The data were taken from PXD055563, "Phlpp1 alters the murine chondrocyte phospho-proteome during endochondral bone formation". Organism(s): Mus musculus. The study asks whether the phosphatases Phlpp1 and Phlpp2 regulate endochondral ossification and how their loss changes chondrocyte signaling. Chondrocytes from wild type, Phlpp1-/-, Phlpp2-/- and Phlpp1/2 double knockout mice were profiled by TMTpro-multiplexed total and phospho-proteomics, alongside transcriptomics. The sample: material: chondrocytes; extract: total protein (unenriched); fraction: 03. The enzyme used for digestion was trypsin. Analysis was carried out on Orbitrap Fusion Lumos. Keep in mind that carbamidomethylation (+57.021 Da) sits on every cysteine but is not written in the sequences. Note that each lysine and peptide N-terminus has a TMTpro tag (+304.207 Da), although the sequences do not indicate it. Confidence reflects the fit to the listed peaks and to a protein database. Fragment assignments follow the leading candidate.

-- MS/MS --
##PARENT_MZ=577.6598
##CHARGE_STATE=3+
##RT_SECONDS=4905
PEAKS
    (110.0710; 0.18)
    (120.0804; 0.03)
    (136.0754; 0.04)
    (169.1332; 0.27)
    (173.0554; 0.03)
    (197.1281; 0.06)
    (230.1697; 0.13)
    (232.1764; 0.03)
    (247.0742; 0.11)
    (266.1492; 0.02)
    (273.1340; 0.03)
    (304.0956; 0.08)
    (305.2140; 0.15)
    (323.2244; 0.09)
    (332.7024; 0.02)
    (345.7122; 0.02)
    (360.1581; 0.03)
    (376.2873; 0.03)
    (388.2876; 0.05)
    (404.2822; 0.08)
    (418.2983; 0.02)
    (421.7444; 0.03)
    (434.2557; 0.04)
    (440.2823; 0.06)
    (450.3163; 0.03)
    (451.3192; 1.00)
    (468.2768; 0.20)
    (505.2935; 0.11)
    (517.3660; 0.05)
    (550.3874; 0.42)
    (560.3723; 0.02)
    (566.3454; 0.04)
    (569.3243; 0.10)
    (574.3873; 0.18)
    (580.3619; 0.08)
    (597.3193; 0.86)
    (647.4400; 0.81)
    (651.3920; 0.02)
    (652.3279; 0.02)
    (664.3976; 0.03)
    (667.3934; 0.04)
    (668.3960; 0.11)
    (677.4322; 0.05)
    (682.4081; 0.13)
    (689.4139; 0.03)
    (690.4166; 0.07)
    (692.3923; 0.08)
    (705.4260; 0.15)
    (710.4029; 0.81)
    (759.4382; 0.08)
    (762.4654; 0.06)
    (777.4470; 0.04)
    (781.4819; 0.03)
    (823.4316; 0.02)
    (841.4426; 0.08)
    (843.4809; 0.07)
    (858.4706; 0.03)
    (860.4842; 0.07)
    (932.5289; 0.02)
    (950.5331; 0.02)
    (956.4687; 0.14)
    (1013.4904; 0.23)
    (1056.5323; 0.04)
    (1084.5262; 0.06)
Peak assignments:
451.3192 y1 +K
550.3874 y2 +V
647.4400 y3 +P
468.2768 b1 +Y
597.3193 b2 +E
710.4029 b3 +I
841.4426 b4 +M
956.4687 b5 +D
1013.4904 b6 +G
1084.5262 b7 +A
692.3923 b3-H2O
823.4316 b4-H2O
440.2823 a1
569.3243 a2
682.4081 a3
1056.5323 a7
169.1332 internal PV-CO
173.0554 internal DG
197.1281 internal PV
247.0742 internal MD
304.0956 internal MDG
360.1581 internal IMD
136.0754 immonium Y
305.2140 whole tag
Suggested sequence: YEIMDGAPVK
Estimated confidence: firm
Mass error: +0.3 ppm | Bonds covered: 9 of 9 | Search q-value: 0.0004 | From protein: Vacuolar protein sorting-associated protein 26A (Vps26a, P40336) | Position in protein: 233-242 | Protein's organism: Mus musculus | Neutral mass: 1729.958 Da | Residues the ladder does not order: none